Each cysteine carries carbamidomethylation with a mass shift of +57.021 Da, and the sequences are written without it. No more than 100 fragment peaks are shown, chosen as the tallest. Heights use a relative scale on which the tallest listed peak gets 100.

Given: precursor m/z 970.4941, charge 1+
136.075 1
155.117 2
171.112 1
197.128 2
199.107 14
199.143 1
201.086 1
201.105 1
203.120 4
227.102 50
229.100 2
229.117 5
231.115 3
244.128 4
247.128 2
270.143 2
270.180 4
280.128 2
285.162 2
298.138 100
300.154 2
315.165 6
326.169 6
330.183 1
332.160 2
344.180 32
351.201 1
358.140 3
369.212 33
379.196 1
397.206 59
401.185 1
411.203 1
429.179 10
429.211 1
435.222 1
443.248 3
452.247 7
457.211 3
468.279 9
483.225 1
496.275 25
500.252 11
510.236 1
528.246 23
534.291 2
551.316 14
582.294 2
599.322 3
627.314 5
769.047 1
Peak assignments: y2 +EV (247.13), y3 +P (344.18), y4 +V (443.25), b2 +VM (231.12), b4 +PE (457.21), b5 +A (528.25), b6 +V (627.31), y2-H2O (229.12), y3-H2O (326.17), y5-H2O (496.28), b5-H2O (510.24), a2 (203.12), a5 (500.25), a6 (599.32), internal PEA-H2O (280.13), internal PEA (298.14), internal EAV (300.15), internal MPE (358.14), internal PEAV (397.21), internal MPEA (429.18)
Matches:
1) VMPEAVPEV - good
2) VPEMAVPEV - speculative
Different peptides fit this precursor.
PTMs: none
Elemental formula: C43H71N9O14S
Calculated monoisotopic mass: 969.4841 Da
Bond coverage: 5 of 8

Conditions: Sample details: organism: Homo sapiens infected with Mycobacterium bovis BCG; strain: THP-1; material: macrophage-like cells (PMA-differentiated); treatment: infection with BCG-GFP; extract: HLA class I-bound peptides (W6/32 immunoprecipitation); fraction: pooled odd HPLC fractions. No protease step here; the peptides were measured undigested. Instrument | Orbitrap Fusion Lumos.